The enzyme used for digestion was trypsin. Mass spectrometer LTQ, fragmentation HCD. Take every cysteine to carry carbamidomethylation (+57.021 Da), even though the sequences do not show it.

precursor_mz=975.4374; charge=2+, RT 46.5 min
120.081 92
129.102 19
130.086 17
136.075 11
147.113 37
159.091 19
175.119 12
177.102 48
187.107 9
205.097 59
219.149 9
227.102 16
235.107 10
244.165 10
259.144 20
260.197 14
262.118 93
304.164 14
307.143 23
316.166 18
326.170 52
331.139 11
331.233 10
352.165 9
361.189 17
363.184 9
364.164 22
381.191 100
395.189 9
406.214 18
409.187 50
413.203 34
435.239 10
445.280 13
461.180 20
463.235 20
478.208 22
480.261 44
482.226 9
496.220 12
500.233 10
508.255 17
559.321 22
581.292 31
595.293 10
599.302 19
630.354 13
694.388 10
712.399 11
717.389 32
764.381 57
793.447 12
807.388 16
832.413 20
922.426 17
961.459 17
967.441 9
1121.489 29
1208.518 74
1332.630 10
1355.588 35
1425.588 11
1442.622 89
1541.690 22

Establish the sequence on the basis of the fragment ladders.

The 2+ precursor ion, m/z 975.4374, has neutral mass 1948.860 Da.

y ions, from the C-terminus, starting at water plus a proton (19.018):
y1 147.113: +128.095 = K
y2 260.197: +113.084 = L/I
y3 331.233: +71.036 = A
y4 445.280: +114.047 = N
y5 559.321: +114.041 = N
y6 630.354: +71.033 = A
y7 717.389: +87.035 = S
y8 832.413: +115.024 = D
y9 961.459: +129.046 = E
y10 1121.489: +160.030 = C(+57.02)
y11 1208.518: +87.029 = S
y12 1355.588: +147.070 = F
y13 1442.622: +87.034 = S
y14 1541.690: +99.068 = V
Last y ion to whole peptide (MH+): 408.18 = a gap that this step does not resolve

b series from the N-terminal end, starting value H+ (1.007):
b2 205.097: +204.090 = perhaps F + G (order unknown)
b3 262.118: +57.021 = G
b4 409.187: +147.069 = F
b5 508.255: +99.068 = V
b6 595.293: +87.038 = S

That gives <204.090>GFVSFSCEDSANNALK; these steps do not settle the rest. I and L are not distinguished.

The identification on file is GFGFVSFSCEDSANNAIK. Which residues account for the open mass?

GF accounts for the 204.090 gap (calc. 204.090).
Total: 1948.863 Da calculated, 1948.860 Da from the precursor.

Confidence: 0.99
Fragment assignments:
immonium F	120.081
y1-H2O	129.102
y1-NH3	130.086
y1	147.113
a2	177.102
VS internal	187.107
b2	205.097
SF internal	235.107
y2	260.197
b3	262.118
GFV internal	304.164
y3	331.233
FGF internal	352.165
a4	381.191
b4	409.187
y4	445.280
a5	480.261
b5	508.255
y5	559.321
b6	595.293
y6	630.354
y7	717.389
y8	832.413
y9	961.459
y10	1121.489
y11	1208.518
y12	1355.588
y13-NH3	1425.588
y13	1442.622
y14	1541.690